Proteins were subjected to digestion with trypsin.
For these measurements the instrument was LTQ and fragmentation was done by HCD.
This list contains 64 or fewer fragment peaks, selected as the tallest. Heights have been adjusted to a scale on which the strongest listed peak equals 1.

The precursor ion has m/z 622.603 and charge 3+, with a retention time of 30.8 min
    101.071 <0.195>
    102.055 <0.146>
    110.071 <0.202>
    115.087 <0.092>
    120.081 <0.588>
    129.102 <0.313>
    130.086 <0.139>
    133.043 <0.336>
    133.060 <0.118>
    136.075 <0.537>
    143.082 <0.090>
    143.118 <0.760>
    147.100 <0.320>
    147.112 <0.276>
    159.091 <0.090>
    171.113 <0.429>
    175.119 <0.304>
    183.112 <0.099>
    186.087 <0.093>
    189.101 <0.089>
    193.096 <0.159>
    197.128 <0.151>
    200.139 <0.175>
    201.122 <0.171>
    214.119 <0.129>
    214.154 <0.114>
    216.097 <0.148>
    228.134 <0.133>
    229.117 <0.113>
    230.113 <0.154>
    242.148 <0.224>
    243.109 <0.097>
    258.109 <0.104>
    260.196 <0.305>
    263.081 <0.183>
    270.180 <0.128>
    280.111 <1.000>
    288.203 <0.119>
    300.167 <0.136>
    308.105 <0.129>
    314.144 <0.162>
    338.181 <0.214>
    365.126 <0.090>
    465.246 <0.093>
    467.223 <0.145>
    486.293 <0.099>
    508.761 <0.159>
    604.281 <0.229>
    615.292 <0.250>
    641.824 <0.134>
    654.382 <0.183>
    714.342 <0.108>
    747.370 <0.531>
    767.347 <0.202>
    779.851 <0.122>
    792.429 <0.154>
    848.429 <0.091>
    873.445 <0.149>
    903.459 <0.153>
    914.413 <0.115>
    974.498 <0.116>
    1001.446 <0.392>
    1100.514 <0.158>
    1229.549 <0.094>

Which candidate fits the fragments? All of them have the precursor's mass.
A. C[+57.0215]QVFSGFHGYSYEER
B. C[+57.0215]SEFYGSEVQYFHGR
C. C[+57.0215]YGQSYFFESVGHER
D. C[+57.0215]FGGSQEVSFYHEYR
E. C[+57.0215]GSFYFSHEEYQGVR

Option D. Matching b and y ions: 1 for A, 1 for B, 1 for C, 12 for D and 1 for E.

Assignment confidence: high
Marked peaks: 101.071 is immonium Q, 102.055 is immonium E, 110.071 is immonium H, 120.081 is immonium F, 133.043 is a1, 136.075 is immonium Y, 175.119 is y1, 280.111 is a2, 308.105 is b2, 338.181 is y2, 365.126 is b3, 467.223 is y3, 604.281 is y4, 767.347 is y5, 779.851 is y13^2, 914.413 is y6, 1001.446 is y7, 1100.514 is y8, 1229.549 is y9